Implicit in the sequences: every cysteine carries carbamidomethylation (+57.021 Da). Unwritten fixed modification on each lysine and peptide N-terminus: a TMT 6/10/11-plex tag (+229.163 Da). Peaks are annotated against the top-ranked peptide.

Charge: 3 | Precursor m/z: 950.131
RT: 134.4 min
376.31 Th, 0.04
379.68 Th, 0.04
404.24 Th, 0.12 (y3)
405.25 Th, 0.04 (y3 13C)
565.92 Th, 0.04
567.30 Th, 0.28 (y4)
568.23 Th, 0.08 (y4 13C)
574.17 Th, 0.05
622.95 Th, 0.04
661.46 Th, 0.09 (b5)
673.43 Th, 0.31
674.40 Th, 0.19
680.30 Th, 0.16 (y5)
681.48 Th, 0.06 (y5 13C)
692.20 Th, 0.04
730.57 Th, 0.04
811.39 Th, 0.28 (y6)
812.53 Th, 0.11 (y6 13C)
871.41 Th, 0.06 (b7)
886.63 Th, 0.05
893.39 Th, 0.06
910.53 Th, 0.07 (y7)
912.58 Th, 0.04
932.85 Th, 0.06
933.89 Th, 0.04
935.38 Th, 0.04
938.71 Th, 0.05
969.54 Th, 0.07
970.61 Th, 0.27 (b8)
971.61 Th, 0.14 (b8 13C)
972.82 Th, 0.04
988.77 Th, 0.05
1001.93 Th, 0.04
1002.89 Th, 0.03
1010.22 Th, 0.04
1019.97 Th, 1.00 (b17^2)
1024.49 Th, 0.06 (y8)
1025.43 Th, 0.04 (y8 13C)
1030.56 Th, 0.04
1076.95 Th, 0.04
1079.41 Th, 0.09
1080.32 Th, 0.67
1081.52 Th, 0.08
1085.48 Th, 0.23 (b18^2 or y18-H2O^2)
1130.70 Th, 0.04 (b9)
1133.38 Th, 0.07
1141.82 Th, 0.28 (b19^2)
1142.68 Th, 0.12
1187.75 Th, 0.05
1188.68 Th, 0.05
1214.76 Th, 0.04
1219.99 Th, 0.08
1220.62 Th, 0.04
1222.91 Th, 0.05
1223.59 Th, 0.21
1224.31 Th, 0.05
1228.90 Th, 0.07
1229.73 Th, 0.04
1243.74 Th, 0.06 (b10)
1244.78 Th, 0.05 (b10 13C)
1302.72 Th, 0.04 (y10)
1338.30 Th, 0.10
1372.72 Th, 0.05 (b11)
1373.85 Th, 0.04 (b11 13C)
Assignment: SGEASPLVCIESSDYNVMLYQTR
Confidence in the match: 0.99
Share of listed intensity explained: 52% | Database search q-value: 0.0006 | Protein: Late endosomal/lysosomal adaptor and MAPK and MTOR activator 5 (PAPYR_3129, A0ABQ8UMV4) | Location: 58-80 | Neutral mass: 2847.371 Da | Order not shown by the fragments: S1-S5, P6-L7, D14-Y15, Q21-R23

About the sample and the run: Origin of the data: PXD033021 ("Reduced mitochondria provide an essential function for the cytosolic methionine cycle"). Organism(s): Paratrimastix pyriformis. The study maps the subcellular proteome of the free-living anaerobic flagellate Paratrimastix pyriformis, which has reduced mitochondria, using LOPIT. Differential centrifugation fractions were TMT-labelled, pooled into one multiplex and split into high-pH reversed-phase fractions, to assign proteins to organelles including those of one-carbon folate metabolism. Experimental condition: material: cells; tmt channels: differential centrifugation subcellular fractions (LOPIT). Digested with trypsin. MS2 spectra: CID, acquired on Orbitrap Fusion. Fragments were measured at unit resolution, so match them within 0.5 m/z.